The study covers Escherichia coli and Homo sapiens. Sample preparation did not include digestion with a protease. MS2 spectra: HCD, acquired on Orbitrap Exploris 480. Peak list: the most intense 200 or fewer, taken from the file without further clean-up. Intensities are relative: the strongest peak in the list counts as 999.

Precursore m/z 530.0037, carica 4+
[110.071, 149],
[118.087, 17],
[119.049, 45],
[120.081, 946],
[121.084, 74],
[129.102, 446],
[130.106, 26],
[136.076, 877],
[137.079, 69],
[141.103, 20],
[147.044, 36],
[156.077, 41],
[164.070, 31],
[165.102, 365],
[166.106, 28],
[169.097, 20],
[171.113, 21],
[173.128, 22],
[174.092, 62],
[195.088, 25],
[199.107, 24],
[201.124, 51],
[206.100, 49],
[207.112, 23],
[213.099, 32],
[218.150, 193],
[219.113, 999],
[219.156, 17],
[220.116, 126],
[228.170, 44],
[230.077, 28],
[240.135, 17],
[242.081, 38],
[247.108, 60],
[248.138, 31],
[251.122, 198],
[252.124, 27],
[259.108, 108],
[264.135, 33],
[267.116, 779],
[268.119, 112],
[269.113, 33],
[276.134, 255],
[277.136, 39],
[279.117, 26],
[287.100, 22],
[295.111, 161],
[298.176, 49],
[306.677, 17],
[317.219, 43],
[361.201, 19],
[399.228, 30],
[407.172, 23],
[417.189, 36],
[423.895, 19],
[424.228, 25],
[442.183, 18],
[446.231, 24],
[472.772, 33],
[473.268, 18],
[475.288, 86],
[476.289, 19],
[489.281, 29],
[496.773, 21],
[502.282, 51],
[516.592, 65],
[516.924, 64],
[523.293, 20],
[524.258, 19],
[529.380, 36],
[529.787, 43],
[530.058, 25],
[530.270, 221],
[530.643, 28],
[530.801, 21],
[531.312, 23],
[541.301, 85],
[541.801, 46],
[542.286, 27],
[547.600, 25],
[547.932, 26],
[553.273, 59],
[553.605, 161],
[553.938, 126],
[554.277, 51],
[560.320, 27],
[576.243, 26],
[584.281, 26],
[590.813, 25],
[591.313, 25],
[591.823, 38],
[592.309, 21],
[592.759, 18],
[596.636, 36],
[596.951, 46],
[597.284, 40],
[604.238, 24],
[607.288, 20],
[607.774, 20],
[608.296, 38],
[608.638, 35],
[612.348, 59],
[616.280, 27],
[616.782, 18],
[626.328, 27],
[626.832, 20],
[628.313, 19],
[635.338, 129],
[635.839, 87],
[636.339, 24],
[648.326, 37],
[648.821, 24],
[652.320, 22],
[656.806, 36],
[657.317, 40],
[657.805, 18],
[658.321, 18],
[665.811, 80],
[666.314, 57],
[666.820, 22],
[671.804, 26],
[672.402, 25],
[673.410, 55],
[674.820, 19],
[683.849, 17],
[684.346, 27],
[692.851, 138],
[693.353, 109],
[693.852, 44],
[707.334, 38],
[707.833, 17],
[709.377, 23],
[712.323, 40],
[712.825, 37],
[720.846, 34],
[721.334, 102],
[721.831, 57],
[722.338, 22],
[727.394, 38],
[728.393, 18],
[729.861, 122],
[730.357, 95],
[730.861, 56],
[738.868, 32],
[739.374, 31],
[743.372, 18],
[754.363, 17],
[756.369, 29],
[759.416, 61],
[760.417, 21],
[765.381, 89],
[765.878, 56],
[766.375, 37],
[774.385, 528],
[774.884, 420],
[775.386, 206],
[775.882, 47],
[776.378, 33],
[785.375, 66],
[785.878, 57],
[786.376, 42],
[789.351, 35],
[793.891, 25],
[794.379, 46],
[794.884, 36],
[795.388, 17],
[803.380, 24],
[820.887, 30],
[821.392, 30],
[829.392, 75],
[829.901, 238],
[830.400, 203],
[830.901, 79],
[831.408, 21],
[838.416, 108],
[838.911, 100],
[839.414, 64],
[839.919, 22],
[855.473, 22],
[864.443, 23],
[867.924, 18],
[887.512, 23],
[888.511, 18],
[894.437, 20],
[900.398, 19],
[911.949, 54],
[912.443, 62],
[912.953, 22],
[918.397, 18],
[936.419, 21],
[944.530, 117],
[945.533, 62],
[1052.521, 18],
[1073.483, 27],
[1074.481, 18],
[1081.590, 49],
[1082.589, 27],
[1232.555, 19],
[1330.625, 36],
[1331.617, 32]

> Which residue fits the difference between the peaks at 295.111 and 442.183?
The match is phenylalanine (F): gap 147.072, residue mass 147.068.

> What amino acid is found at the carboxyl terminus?
It is alanine (A).

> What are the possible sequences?
YMFQYDSTHGKFHGTVKA (high)

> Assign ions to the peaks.
m/z 110.07: immonium H
m/z 120.08: immonium F
m/z 121.08: immonium F iso1
m/z 136.08: immonium Y
m/z 137.08: immonium Y iso1
m/z 195.09: int HG
m/z 201.12: y2-17
m/z 218.15: y2
m/z 219.16: y2 iso1
m/z 228.17: int VK
m/z 248.14: int FQ-28
m/z 251.12: int MF-28
m/z 252.12: int MF-28 iso1
m/z 267.12: a2
m/z 268.12: a2 iso1
m/z 276.13: int FQ
m/z 277.14: int FQ iso1
m/z 279.12: int MF
m/z 295.11: b2
m/z 306.68: y6(2+)
m/z 317.22: y3
m/z 361.20: y10(3+)
m/z 407.17: int MFQ
m/z 423.90: y12(3+)
m/z 424.23: int THGK
m/z 442.18: b3
m/z 472.77: y9(2+)
m/z 475.29: y5
m/z 476.29: y5 iso1
m/z 516.59: y14(3+)
m/z 516.92: y14(3+) iso1
m/z 541.30: y10(2+)
m/z 541.80: y10(2+) iso1
m/z 591.82: y11(2+)
m/z 608.30: y16(3+)
m/z 612.35: y6
m/z 626.33: y12-18(2+)
m/z 626.83: y12-18(2+) iso1
m/z 635.34: y12(2+)
m/z 635.84: y12(2+) iso1
m/z 636.34: y12(2+) iso2
m/z 683.85: y13-18(2+)
m/z 684.35: y13-17(2+)
m/z 692.85: y13(2+)
m/z 693.35: y13(2+) iso1
m/z 693.85: y13(2+) iso2
m/z 759.42: y7
m/z 760.42: y7 iso1
m/z 765.38: y14-18(2+)
m/z 765.88: y14-18(2+) iso1
m/z 766.38: y14-18(2+) iso2
m/z 774.39: y14(2+)
m/z 774.88: y14(2+) iso1
m/z 775.39: y14(2+) iso2
m/z 775.88: y14(2+) iso3
m/z 829.90: y15-17(2+)
m/z 830.40: y15-17(2+) iso1
m/z 830.90: y15-17(2+) iso2
m/z 831.41: y15-17(2+) iso3
m/z 838.42: y15(2+)
m/z 838.91: y15(2+) iso1
m/z 839.41: y15(2+) iso2
m/z 839.92: y15(2+) iso3
m/z 887.51: y8
m/z 888.51: y8 iso1
m/z 911.95: y16(2+)
m/z 912.44: y16(2+) iso1
m/z 912.95: y16(2+) iso2
m/z 944.53: y9
m/z 945.53: y9 iso1
m/z 1081.59: y10
m/z 1082.59: y10 iso1

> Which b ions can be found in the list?
b2 and b3.

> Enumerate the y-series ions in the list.
y2, y3, y5, y6, y7, y8, y9, y10, y11, y12, y13, y14, y15 and y16.

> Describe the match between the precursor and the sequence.
We calculate m/z 530.0032, so the error is +1.0 ppm.